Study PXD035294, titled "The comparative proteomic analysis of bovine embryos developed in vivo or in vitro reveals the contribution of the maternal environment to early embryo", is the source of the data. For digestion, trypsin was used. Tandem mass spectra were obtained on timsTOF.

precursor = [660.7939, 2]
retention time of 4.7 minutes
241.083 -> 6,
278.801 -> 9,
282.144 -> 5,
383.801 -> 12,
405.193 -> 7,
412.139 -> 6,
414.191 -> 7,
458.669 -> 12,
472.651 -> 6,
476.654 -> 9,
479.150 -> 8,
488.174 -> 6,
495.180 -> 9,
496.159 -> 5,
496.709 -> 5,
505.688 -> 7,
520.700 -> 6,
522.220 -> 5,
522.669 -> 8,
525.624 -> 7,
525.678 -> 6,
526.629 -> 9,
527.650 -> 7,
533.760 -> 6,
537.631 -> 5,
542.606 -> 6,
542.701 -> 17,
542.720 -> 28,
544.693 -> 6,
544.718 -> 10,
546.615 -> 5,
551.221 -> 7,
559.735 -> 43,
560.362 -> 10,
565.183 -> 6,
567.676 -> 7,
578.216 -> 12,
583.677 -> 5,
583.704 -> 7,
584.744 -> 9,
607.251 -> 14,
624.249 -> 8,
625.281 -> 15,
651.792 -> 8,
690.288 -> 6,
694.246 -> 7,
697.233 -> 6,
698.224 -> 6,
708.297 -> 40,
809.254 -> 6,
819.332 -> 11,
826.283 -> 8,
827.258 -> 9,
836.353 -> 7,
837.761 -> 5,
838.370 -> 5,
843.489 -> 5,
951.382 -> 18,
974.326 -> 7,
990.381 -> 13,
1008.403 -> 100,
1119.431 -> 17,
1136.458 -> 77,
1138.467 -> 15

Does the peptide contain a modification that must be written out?
No, nothing to report.

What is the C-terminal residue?
Lysine, K.

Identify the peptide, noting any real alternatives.
ALQGDQTSDEEK
Confidence: high

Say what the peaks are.
405.193 [y3]; 414.191 [internal LQGD]; 607.251 [y5]; 625.281 [y11²⁺]; 651.792 [precursor-H2O²⁺]; 690.288 [y6-H2O]; 708.297 [y6]; 819.332 [y7-NH3]; 836.353 [y7]; 951.382 [y8]; 1008.403 [y9]; 1119.431 [y10-NH3]; 1136.458 [y10]

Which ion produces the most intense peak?
The ion at m/z 1008.403 is y9, corresponding to the last 9 residues (GDQTSDEEK), charge 1+.

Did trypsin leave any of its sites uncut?
No.